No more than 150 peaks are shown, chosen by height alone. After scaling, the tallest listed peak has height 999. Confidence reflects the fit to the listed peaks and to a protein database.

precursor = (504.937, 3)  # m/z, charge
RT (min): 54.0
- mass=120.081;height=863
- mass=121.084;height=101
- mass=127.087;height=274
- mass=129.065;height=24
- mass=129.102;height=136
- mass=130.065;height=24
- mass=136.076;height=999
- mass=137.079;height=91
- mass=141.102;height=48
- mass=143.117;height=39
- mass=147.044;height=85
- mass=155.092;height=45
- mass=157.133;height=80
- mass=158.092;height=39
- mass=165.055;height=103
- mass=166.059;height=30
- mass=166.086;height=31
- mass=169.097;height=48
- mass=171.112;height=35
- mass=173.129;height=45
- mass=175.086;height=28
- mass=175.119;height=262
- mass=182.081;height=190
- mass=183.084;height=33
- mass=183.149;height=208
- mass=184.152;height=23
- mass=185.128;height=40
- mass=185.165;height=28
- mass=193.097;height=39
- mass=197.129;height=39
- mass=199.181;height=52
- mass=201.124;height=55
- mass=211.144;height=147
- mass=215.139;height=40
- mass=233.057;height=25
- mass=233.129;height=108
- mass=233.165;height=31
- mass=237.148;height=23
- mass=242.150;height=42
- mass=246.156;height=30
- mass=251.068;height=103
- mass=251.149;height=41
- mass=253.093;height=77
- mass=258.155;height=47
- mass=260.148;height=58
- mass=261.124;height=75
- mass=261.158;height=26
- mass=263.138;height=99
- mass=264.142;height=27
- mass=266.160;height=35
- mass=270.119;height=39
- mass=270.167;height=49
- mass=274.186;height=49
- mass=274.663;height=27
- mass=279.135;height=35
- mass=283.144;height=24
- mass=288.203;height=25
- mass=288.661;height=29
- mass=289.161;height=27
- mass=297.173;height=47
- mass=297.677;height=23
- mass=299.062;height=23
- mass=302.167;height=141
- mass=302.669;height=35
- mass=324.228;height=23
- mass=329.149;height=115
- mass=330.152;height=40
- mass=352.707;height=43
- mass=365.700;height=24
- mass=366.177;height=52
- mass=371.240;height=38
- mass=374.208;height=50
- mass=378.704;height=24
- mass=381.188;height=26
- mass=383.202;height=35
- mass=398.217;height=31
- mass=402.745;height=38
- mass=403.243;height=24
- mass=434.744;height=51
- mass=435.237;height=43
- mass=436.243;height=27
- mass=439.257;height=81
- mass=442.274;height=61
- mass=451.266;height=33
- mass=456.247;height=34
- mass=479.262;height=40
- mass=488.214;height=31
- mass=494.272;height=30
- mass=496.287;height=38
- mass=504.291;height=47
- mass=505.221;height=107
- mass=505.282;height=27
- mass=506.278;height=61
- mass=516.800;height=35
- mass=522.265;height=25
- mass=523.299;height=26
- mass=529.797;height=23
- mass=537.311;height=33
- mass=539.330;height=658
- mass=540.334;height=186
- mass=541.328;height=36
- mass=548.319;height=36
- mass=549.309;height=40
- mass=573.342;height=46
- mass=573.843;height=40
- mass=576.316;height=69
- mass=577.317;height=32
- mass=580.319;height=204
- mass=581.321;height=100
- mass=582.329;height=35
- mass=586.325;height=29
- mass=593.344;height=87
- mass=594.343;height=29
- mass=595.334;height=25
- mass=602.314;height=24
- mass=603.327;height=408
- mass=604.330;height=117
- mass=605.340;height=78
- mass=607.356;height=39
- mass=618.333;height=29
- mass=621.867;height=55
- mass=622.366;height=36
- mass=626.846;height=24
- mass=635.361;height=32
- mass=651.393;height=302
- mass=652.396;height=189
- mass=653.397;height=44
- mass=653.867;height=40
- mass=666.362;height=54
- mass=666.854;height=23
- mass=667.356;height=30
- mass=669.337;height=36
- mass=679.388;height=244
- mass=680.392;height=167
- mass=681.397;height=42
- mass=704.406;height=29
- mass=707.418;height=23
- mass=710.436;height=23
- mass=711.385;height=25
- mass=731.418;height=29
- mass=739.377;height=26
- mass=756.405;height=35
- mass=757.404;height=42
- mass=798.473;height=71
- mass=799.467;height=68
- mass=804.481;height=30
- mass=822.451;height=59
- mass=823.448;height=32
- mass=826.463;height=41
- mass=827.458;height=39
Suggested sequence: YPLLDHK(carb)PALM(ox)R
ID confidence: probable
Alternative assignments: nothing close
Monoisotopic mass: 1511.7919 Da | Backbone bonds with an ion: 7 of 11 | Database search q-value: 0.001 | Species: Salpingoeca rosetta | Measured neutral mass: 1511.789 Da
Fragment assignments:
mz,ion
175.119,y1
435.237,y3
603.327,y5
302.167,y5^2+
456.247,y7^2+
626.846,y10^2+
261.124,b2
374.208,b3
602.314,b5
739.377,b6
158.092,y1-17
258.155,y2-64
371.240,y3-64
442.274,y4-64
539.330,y5-64
270.167,y5-64^2+
757.404,y6-17
618.333,y10-17^2+
666.362,y11-18^2+
666.854,y11-17^2+
233.129,a2
711.385,a6
324.228,int(PLL)
366.177,int(LDH)
439.257,int(PLLD)
479.262,int(LLDH)
576.316,int(PLLDH)
136.076,imm. Y
137.079,imm. Y iso1
302.669,y5^2+ iso1
540.334,y5-64 iso1
577.317,int(PLLDH) iso1
604.330,y5 iso1
667.356,y11-17^2+ iso1

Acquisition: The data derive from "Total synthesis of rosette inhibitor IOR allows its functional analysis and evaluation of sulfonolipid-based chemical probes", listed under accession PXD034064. Proteolysis was carried out with trypsin.